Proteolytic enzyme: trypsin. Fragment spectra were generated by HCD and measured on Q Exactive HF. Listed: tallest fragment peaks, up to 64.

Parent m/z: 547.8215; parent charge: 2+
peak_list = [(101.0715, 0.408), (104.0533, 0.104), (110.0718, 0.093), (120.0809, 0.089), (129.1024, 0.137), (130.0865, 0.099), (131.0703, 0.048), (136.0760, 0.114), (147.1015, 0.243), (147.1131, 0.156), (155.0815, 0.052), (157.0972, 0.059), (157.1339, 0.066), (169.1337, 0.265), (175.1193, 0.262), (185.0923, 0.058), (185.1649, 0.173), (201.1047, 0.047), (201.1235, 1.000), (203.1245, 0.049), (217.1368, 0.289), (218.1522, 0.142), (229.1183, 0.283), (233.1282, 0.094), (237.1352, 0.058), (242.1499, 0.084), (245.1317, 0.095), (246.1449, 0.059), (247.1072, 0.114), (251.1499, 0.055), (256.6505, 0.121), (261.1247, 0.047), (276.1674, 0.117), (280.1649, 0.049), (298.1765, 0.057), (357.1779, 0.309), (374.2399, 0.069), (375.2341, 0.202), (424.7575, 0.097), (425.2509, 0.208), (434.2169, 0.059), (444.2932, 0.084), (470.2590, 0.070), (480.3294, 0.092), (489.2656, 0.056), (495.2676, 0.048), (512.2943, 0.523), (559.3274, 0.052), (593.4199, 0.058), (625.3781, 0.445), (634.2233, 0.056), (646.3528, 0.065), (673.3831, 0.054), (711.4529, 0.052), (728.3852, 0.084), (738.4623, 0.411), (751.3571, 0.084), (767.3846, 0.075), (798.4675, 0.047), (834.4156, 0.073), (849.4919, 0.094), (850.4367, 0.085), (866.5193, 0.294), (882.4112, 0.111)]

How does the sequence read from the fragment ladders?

The precursor m/z of 547.8215 at charge 2+ translates to a neutral mass of 1093.628 Da.

Reading the y ions from the C-terminus, with water plus a proton (19.018) as the start:
y1 175.1193: +156.1015 = R
y2 276.1674: +101.0481 = T
y3 375.2341: +99.0667 = V
y4 512.2943: +137.0602 = H
y5 625.3781: +113.0838 = L/I
y6 738.4623: +113.0842 = L/I
y7 866.5193: +128.0570 = Q
Spacing between the final y ion and MH+: 228.12 = a gap (could be D + L/I, or E + V, in either order)

b series, N-terminal end first, starting from the mass of a proton (1.007):
b2 229.1183: +228.1110 = a gap (could be D + L/I, or E + V, or M + P, in either order)
b3 357.1779: +128.0596 = Q
b4 470.2590: +113.0811 = L/I

Combined: [228.1110 Da]QLLHVTR. These steps give only the mass of each gap. L is written for L/I.

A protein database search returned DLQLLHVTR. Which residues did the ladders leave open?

228.1110 = DL (calculated 228.111)
Total: 1093.624 Da calculated, 1093.628 Da from the precursor.

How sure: 99%
Peak identities:
imm Q	101.0715
imm H	110.0718
y1	175.1193
a2	201.1235
b2	229.1183
internal-HV	237.1352
internal-LQ	242.1499
internal-LH	251.1499
y4++	256.6505
y2	276.1674
b3	357.1779
y3	375.2341
y7-H2O++	424.7575
y7-NH3++	425.2509
b4	470.2590
y4-NH3	495.2676
y4	512.2943
y5	625.3781
y6	738.4623
y7-NH3	849.4919
y7	866.5193